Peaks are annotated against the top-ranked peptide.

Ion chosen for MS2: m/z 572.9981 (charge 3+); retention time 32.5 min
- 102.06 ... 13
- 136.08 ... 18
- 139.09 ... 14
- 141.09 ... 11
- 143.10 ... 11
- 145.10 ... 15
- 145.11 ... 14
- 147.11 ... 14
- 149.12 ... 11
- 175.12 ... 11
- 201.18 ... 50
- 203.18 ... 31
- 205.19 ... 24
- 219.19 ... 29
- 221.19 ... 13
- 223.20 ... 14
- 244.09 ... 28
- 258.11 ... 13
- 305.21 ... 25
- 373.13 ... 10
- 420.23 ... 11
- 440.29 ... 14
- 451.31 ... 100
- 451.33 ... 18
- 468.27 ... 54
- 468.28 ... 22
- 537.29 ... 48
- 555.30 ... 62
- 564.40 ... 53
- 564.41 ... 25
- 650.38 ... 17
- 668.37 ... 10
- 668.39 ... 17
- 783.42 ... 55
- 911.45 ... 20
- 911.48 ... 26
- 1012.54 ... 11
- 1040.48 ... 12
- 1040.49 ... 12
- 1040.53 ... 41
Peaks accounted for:
451.31,y1 +K(itraq8)
564.40,y2 +L
468.27,b1 +(itraq8)-Y
555.30,b2 +S
668.39,b3 +I
783.42,b4 +D
911.48,b5 +Q
1040.53,b6 +E
537.29,b2-H2O
650.38,b3-H2O
440.29,a1
244.09,DQ internal
373.13,DQE internal
102.06,imm(E)
136.08,imm(Y)
305.21,tag ion
Peptide matches: {"(itraq8)-YSIDQEILK(itraq8)": "99%"}
Matched intensity: 58% | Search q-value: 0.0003 | Protein's organism: Felis catus | Measured neutral mass: 1715.972 Da

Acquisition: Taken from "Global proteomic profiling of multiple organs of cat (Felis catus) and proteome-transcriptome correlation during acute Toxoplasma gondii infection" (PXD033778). Sample from Felis catus. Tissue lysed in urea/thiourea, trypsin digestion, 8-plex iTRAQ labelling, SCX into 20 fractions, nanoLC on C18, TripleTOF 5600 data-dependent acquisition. Sample conditions: time: 7 days post-infection. The enzyme used for digestion was trypsin. The experiment used TripleTOF 5600 as its mass spectrometer.